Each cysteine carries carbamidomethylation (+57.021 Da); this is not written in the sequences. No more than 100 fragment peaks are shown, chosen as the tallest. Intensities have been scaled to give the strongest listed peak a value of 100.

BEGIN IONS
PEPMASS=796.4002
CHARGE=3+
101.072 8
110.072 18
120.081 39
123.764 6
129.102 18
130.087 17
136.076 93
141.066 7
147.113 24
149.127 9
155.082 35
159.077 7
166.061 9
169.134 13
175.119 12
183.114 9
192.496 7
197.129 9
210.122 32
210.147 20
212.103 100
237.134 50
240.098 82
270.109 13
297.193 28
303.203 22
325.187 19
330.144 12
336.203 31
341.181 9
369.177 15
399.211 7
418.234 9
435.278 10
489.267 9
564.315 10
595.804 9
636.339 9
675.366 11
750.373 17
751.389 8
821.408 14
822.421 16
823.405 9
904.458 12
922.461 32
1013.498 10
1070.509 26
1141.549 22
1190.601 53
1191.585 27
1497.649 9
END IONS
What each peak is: 147.113 is y1, 303.203 is y3, 418.234 is y4, 489.267 is y5, 636.339 is y6, 1013.498 is y9, 1070.509 is y10, 1141.549 is y11, 237.134 is b2, 336.203 is b3, 435.278 is b4, 564.315 is b5, 750.373 is b7, 821.408 is b8, 922.461 is b9, 129.102 is y1-18, 130.087 is y1-17, 904.458 is b9-18, 212.103 is int PGG, 325.187 is int PGGL, 110.072 is immonium H, 120.081 is immonium F
Assignment: VHVVEADATPGGLAGTFEFADGVK (99%)
Mods: none
Formula: C107H163N27O35
Share of listed intensity explained: 47%
Backbone bonds with an ion: 15 of 23
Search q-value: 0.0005
Measured neutral mass: 2386.179 Da
Order not shown by the fragments: V1-H2, A6-D7, P10-L13, T16-E18, G22-V23

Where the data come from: Sample species: Cupriavidus necator H16. Promoter pull-down assays with crude protein extracts of a Ralstonia eutropha (Cupriavidus necator) H16-derived PHA copolymer-producing strain were used to find putative transcriptional regulators of the phasin gene phaP1 and the depolymerase genes phaZ3 and phaZ5. Extracts came from the growth phase (24 h, basal PHA) and the PHA-accumulation phase (72 h) on canola oil. Sample conditions: strain: Re2058/pCB113 (derived from H16); material: promoter pull-down eluate from crude protein extract; medium: mineral salts medium with canola oil and urea; treatment: promoter DNA pull-down. The digestion used trypsin. Which instrument? Q Exactive HF. Fragments with a clear isotope pattern were recalculated as singly charged ions.